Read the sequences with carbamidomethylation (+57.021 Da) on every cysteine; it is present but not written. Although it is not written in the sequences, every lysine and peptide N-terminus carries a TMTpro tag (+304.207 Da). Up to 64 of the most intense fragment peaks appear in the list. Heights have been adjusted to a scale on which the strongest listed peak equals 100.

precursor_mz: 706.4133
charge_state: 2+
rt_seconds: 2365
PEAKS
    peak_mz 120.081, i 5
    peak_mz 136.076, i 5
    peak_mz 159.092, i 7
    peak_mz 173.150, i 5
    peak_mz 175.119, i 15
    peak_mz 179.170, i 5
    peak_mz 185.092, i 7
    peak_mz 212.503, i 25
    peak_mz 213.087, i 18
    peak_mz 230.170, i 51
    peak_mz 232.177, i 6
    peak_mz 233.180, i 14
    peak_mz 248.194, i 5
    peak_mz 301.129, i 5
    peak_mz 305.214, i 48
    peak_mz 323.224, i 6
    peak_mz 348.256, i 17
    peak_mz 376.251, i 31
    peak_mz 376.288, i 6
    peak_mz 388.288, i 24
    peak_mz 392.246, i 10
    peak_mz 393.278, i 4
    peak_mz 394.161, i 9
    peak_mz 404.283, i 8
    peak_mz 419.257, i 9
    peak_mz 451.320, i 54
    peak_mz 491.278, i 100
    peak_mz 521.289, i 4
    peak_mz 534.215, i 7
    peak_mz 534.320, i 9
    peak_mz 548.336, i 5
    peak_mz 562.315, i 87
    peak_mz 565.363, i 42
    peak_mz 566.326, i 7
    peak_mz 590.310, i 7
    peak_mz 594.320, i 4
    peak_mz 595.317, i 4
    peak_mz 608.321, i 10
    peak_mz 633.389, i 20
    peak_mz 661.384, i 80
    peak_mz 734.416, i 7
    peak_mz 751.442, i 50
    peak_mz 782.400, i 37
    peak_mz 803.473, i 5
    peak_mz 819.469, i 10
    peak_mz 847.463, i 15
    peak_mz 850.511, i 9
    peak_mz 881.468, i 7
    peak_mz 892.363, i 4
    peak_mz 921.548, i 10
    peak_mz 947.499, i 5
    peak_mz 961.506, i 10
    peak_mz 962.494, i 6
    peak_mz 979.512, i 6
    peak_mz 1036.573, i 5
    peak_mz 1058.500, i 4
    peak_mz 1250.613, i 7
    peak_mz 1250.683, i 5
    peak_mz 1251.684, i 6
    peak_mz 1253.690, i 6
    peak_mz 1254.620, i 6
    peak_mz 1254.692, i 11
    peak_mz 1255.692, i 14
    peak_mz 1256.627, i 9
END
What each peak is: 451.320 y1 +K, 565.363 y2 +N, 751.442 y3 +W, 850.511 y4 +V, 921.548 y5 +A, 1036.573 y6 +D, 376.251 b1 +A, 491.278 b2 +D, 562.315 b3 +A, 661.384 b4 +V, 847.463 b5 +W, 961.506 b6 +N, 548.336 y2-NH3, 734.416 y3-NH3, 348.256 a1, 534.320 a3, 633.389 a4, 819.469 a5, 301.129 internal-WN, 159.092 Imm-W, 305.214 tag ion
Rank 1: ADAVWNK
Confidence: 0.99
Other possibilities: none found
Cleavages seen: 6 of 6 | Source protein: Leucine-rich PPR motif-containing protein, mitochondrial (Lrpprc, Q5SGE0) | Protein positions: 973-979 | Species: Rattus norvegicus | Residues the ladder does not order: none

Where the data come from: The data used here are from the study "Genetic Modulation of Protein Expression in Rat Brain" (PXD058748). The sample originates from Rattus norvegicus. The sample: material: whole brain. The digesting enzyme was trypsin. Tandem mass spectra were obtained on Orbitrap Fusion by means of HCD fragmentation.